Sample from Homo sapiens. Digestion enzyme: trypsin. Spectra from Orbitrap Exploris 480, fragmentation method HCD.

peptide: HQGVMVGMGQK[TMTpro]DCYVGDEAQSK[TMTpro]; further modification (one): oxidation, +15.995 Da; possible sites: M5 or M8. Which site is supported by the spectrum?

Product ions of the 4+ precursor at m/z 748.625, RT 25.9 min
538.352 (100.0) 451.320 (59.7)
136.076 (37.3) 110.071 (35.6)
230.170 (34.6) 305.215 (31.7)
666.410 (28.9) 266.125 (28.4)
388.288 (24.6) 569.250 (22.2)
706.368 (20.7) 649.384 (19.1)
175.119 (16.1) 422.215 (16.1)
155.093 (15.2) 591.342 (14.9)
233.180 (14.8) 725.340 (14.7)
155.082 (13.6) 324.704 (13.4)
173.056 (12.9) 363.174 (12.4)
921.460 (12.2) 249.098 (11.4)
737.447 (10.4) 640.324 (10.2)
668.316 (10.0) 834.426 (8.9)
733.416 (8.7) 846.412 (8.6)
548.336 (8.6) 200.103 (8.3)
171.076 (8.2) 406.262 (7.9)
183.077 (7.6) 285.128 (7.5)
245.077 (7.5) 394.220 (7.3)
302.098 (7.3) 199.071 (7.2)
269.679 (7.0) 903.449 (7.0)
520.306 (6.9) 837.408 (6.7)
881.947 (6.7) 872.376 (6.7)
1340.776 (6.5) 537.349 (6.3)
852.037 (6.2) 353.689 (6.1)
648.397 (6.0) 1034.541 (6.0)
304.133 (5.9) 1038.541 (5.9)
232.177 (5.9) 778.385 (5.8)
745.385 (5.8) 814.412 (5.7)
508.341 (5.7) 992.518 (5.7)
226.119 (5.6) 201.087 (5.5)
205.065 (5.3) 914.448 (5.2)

Putting the modification on M5 matches b7 2+ at 363.174, b5 at 569.250 and b7 at 725.340; putting it on M8 does not. The peptide is HQGVM[Oxidation]VGMGQK[TMTpro]DCYVGDEAQSK[TMTpro], with the modification on M5.

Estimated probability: 99%
Fragment ions:
y2 538.352
y1 451.320
Y immonium 136.076
H immonium 110.071
whole tag 305.215
y3 666.410
b2 266.125
b5 569.250
y3-NH3 649.384
b4 422.215
b7 725.340
y3-H2O 2+ 324.704
internal GD 173.056
b7 2+ 363.174
b2-NH3 249.098
y4 737.447
a6 640.324
b6 668.316
internal GQK[TMTpro]D 733.416
internal K[TMTpro]D 548.336
internal AQ 200.103
internal EA-H2O 183.077
b5 2+ 285.128
internal DE 245.077
a4 394.220
internal GDE 302.098
y2 2+ 269.679
y3-H2O 648.397
internal GVM[Oxidation] 304.133
y7 1038.541
internal K[TMTpro]DCY 814.412
internal EA 201.087